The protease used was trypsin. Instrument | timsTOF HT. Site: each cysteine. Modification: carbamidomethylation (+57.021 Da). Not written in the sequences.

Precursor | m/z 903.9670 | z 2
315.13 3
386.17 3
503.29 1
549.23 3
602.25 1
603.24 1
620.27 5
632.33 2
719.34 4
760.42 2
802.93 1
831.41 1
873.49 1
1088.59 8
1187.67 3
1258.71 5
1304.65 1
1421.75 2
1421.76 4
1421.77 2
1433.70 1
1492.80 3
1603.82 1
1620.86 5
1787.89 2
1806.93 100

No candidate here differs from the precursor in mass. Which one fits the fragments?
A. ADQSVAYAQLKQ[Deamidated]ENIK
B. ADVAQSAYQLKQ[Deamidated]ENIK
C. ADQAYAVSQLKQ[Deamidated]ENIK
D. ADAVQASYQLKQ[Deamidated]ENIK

C fits best.

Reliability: confident
Annotated peaks:
ion	m/z
y4	503.29
y5	632.33
y6	760.42
y9	1088.59
y10	1187.67
y11	1258.71
y12	1421.76
y13	1492.80
y14	1620.86
b3	315.13
b4	386.17
b5	549.23
b6	620.27
b7	719.34
b12	1304.65
b13	1433.70
y14-NH3	1603.82
b6-H2O	602.25
b6-NH3	603.24
prec	1806.93